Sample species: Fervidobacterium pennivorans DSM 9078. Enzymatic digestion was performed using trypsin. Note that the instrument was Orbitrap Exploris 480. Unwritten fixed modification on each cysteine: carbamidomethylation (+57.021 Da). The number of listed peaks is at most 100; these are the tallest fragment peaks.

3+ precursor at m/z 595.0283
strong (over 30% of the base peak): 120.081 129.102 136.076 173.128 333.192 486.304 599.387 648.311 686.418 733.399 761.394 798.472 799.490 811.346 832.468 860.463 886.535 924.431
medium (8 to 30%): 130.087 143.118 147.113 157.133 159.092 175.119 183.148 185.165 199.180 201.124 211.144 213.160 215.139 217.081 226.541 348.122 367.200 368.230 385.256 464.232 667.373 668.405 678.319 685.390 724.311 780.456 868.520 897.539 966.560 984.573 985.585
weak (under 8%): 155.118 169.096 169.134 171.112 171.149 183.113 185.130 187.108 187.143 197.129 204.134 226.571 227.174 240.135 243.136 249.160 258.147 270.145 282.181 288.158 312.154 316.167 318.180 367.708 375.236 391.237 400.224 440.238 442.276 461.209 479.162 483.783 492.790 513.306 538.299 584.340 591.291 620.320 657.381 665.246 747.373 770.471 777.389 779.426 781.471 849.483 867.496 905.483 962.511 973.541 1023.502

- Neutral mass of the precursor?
  Neutral mass = 3 × (m/z − 1.00728) = 1782.063 Da.

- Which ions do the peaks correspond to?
  - y1 +R, 175.119
- y3 +PL, 385.256
- y4 +T, 486.304
- y5 +L, 599.387
- y6 +S, 686.418
- y8 +SL, 886.535
- b5, 513.306
- b6 +A, 584.340
- b7 +T, 685.390
- b8 +L, 798.472
- b9 +V, 897.539
- b10 +S, 984.573
- b10^2, 492.790
- y3-NH3, 368.230
- y6-H2O, 668.405
- y8-H2O, 868.520
- b7-H2O, 667.373
- b8-H2O, 780.456
- b10-H2O, 966.560
- b10-H2O^2, 483.783
- a2, 129.102
- a8, 770.471
- b10 iso1, 985.585

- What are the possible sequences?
  VGDKIATLVSLSLTPLR
Chance of being right: 99%

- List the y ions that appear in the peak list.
  y1, y3, y4, y5, y6 and y8.

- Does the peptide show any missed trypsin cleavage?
  Cleavage did not occur after K4; the total is 1.

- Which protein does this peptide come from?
  Theronine dehydrogenase-like Zn-dependent dehydrogenase (Ferpe_0540, H9UAY5), residues 109 to 125.

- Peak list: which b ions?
  b5, b6, b7, b8, b9 and b10.